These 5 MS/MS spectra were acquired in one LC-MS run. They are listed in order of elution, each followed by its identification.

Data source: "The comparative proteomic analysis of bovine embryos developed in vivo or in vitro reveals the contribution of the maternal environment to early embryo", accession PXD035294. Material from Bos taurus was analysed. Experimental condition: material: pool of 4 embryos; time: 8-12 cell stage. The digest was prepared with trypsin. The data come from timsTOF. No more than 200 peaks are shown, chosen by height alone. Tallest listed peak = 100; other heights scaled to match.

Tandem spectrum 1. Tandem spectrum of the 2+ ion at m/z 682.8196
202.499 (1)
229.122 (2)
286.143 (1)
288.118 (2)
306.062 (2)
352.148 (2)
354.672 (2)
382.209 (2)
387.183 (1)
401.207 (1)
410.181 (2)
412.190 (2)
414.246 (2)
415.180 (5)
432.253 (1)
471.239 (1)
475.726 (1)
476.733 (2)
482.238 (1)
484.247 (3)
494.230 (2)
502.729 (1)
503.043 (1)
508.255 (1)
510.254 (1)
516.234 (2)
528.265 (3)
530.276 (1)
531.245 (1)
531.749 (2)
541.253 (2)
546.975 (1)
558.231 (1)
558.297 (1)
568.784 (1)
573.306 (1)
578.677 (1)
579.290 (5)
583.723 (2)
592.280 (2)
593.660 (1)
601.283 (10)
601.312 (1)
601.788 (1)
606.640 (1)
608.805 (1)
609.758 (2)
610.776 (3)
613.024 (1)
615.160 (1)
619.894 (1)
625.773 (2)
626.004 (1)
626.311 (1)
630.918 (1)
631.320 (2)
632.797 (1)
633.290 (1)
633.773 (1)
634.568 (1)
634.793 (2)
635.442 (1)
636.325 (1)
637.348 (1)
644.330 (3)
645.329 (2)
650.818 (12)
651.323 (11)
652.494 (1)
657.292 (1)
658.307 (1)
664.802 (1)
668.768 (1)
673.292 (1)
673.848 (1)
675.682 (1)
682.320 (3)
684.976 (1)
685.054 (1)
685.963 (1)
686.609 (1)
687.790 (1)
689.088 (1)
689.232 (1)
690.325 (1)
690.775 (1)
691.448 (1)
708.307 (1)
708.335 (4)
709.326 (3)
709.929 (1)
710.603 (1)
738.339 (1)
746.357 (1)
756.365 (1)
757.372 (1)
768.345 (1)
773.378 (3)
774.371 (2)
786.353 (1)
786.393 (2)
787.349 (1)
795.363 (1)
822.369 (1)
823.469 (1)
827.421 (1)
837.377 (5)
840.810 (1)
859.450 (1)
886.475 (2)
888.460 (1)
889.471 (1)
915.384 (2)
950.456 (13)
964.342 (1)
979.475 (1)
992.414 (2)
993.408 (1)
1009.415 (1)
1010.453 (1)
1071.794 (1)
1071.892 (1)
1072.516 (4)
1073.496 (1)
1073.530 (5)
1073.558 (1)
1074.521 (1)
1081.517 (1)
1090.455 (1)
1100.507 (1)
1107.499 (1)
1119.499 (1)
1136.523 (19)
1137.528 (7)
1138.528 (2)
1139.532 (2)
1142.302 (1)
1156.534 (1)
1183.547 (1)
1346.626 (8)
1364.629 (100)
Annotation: [(432.253, "y3 +ERK"), (579.290, "y4 +M[+15.9949]"), (708.335, "y5 +E"), (354.672, "y5^2"), (837.377, "y6 +E"), (950.456, "y7 +L"), (475.726, "y7^2"), (1136.523, "y9 +GE"), (633.290, "y10^2 +E"), (229.122, "b2 +VE"), (286.143, "b3 +G"), (415.180, "b4 +E"), (528.265, "b5 +L"), (786.353, "b7 +EE"), (609.758, "b10^2 +M[+15.9949]ER"), (414.246, "y3-H2O"), (690.325, "y5-H2O"), (773.378, "y6-CH4SO"), (410.181, "y6-H2O^2"), (531.245, "y8-H2O^2"), (531.749, "y8-NH3^2"), (1119.499, "y9-NH3"), (601.283, "y10-CH4SO^2"), (510.254, "b5-H2O"), (768.345, "b7-H2O"), (915.384, "b8-H2O"), (387.183, "a4"), (650.818, "prec-CH4SO^2"), (1364.629, "prec"), (601.788, "y10-CH4SO^2+i"), (651.323, "prec-CH4SO^2+i"), (1137.528, "y9+i"), (1138.528, "y9+2i"), (1139.532, "y9+3i")]
Possible sequences:
* VEGELEEM[+15.9949]ERK, probability 0.99

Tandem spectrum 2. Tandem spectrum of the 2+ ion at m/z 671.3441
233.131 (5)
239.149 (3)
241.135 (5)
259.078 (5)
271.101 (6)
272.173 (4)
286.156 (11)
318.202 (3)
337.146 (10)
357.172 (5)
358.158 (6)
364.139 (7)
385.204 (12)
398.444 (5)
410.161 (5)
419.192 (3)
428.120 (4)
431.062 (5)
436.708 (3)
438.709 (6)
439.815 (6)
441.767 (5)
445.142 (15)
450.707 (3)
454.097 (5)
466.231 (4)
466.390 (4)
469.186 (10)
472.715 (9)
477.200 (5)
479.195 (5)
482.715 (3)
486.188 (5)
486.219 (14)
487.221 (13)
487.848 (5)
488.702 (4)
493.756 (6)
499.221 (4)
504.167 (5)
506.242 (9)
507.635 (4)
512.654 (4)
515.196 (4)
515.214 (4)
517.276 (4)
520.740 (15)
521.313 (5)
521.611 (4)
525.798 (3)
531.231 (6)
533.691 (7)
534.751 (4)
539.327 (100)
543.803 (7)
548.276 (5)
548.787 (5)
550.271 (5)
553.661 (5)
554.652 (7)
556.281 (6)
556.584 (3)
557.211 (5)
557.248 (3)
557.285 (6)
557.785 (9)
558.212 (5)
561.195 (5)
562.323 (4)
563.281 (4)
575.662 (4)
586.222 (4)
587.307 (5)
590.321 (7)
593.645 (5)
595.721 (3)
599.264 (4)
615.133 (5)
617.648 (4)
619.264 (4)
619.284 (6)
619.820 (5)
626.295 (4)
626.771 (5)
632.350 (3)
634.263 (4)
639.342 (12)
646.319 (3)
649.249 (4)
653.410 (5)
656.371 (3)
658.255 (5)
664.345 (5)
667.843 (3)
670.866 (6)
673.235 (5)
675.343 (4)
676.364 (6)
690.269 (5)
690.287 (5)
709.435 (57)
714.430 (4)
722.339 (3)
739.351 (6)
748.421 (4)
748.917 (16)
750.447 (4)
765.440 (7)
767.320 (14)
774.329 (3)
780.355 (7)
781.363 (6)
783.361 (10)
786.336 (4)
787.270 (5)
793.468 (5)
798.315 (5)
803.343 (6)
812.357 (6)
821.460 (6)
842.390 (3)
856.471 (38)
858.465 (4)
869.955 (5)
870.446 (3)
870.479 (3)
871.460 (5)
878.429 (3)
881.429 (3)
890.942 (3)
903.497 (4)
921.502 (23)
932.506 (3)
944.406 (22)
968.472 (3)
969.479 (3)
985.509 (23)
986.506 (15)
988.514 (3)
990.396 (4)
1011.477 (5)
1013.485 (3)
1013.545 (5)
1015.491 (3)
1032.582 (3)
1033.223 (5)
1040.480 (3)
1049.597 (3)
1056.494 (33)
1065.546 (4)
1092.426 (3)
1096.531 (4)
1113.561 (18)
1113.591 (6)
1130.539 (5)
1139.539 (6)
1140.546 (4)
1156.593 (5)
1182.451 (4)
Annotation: [(272.173, "y2 +PR"), (539.327, "y5 +PLG"), (709.435, "y7 +GI"), (856.471, "y8 +M[+15.9949]"), (985.509, "y9 +E"), (1113.561, "y10 +Q"), (557.285, "y10^2"), (357.172, "b3 +DLQ"), (486.219, "b4 +E"), (690.269, "b6 +M[+15.9949]G"), (803.343, "b7 +I"), (1013.485, "b9 +PL"), (318.202, "y6-NH3^2"), (968.472, "y9-NH3"), (1096.531, "y10-NH3"), (548.276, "y10-H2O^2"), (548.787, "y10-NH3^2"), (469.186, "b4-NH3"), (673.235, "b6-NH3"), (786.336, "b7-NH3"), (639.342, "prec-CH4SO^2"), (969.479, "y9-NH3+i"), (986.506, "y9+i")]
Possible sequences:
* DLQEM[+15.9949]GIPLGPR, probability 0.99

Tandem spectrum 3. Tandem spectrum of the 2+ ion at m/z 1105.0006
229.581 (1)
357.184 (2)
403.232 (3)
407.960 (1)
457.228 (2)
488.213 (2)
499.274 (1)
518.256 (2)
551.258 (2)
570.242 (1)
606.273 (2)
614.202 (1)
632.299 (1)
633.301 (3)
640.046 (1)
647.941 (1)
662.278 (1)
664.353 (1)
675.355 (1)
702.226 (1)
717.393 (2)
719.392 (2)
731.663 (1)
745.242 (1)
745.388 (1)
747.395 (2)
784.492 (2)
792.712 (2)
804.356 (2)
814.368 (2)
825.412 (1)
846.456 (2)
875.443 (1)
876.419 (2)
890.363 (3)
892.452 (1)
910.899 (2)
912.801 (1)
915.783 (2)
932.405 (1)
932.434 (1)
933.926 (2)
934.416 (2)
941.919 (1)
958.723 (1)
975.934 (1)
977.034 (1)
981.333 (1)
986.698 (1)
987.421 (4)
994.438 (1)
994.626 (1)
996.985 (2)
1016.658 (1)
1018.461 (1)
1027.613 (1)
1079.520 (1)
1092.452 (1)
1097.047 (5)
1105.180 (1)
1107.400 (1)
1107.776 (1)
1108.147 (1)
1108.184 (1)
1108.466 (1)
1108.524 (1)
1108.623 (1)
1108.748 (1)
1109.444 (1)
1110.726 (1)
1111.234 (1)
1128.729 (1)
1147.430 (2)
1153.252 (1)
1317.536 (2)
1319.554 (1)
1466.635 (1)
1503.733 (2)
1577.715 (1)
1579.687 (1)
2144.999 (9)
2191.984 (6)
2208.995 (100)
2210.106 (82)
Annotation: [(606.273, "y5"), (890.363, "y7 +HM[+15.9949]"), (987.421, "y8 +P"), (1147.430, "y9 +C[+57.0215]"), (1317.536, "y11 +GI"), (1577.715, "y13 +IF"), (910.899, "y15^2 +EN"), (518.256, "b4"), (632.299, "b5 +N"), (745.388, "b6 +I"), (892.452, "b7 +F"), (875.443, "b7-NH3"), (932.434, "b8-NH3"), (717.393, "a6"), (2208.995, "prec")]
Possible sequences:
* FIQENIFGIC[+57.0215]PHM[+15.9949]TEDNK, probability 0.90

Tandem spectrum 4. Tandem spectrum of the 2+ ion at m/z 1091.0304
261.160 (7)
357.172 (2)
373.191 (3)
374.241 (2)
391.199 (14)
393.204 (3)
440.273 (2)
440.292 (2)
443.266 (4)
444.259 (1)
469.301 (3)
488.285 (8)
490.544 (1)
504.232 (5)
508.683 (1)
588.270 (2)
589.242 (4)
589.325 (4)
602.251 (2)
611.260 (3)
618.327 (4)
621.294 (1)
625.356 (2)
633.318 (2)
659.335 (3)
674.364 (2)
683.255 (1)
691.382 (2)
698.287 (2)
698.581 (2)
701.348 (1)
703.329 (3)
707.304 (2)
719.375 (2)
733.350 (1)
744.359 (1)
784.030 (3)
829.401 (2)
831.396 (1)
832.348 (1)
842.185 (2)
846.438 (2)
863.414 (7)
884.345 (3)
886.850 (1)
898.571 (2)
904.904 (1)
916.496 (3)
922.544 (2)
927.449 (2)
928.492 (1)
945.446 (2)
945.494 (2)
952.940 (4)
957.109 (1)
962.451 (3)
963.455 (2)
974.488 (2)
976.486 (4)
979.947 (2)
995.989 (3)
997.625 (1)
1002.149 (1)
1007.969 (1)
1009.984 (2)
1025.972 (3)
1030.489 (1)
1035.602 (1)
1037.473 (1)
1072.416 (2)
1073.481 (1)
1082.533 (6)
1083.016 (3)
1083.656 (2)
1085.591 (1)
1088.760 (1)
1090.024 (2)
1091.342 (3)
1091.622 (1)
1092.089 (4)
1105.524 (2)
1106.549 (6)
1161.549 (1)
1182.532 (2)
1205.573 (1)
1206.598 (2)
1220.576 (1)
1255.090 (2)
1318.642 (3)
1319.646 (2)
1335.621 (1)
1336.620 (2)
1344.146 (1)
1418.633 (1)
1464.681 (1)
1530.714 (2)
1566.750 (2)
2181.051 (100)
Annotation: [(391.199, "y3 +PM[+15.9949]K"), (633.318, "y5 +EI"), (863.414, "y7 +TE"), (976.486, "y8 +I"), (1105.524, "y9 +E"), (1335.621, "y11 +TE"), (261.160, "b2 +LF"), (374.241, "b3 +L"), (488.285, "b4 +N"), (846.438, "b7 +ETQ"), (1205.573, "b10 +TEE"), (1318.642, "b11 +I"), (373.191, "y3-H2O"), (744.359, "y6-H2O"), (1025.972, "y17-NH3^2"), (701.348, "b6-NH3"), (829.401, "b7-NH3"), (1530.714, "b13-H2O"), (1082.533, "prec-NH3^2"), (2181.051, "prec"), (357.172, "internal LNE"), (1319.646, "b11+i"), (1336.620, "y11+i")]
Possible sequences:
* LFLNETQTEEITEEIPM[+15.9949]K, probability 0.99

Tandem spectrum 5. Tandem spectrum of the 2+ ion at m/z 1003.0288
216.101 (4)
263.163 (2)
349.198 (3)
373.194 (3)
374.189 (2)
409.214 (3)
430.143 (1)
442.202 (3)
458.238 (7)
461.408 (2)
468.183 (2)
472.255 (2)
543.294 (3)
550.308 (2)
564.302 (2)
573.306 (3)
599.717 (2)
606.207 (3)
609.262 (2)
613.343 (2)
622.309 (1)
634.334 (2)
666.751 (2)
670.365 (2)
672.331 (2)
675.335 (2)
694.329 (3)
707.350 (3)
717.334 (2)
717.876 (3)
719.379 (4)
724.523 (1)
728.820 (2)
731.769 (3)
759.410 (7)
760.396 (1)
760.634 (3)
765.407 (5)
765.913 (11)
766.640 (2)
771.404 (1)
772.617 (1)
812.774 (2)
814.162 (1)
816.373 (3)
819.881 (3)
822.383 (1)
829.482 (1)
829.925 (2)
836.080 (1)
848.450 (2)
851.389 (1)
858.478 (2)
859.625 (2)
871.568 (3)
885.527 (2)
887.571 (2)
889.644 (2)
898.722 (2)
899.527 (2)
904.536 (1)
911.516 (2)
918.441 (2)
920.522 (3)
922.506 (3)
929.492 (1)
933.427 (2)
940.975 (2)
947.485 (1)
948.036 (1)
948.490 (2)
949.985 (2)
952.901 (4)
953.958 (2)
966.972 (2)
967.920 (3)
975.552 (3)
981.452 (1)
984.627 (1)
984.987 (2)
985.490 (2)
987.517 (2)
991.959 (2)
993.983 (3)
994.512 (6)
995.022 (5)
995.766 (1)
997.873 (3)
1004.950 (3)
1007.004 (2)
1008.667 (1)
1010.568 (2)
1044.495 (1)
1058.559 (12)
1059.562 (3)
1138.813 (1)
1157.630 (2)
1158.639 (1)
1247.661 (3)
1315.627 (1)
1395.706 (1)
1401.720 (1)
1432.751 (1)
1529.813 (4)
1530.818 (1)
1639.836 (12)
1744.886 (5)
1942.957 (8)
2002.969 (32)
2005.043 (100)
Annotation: [(759.410, "y7"), (858.478, "y8 +V"), (987.517, "y9 +E"), (1058.559, "y10 +A"), (1157.630, "y11 +V"), (1432.751, "y13 +FQ"), (1529.813, "y14 +P"), (765.407, "y14^2"), (1744.886, "y16 +SQ"), (929.492, "y17^2 +L"), (573.306, "b5"), (947.485, "b8 +FQV"), (634.334, "y12-H2O^2"), (1639.836, "y15-H2O"), (458.238, "b4-H2O"), (994.512, "prec-NH3^2"), (2005.043, "prec"), (995.022, "prec-NH3^2+i"), (1059.562, "y10+i"), (1158.639, "y11+i"), (1530.818, "y14+i")]
Possible sequences:
* FLSQPFQVAEVFTGHLGK, probability 0.99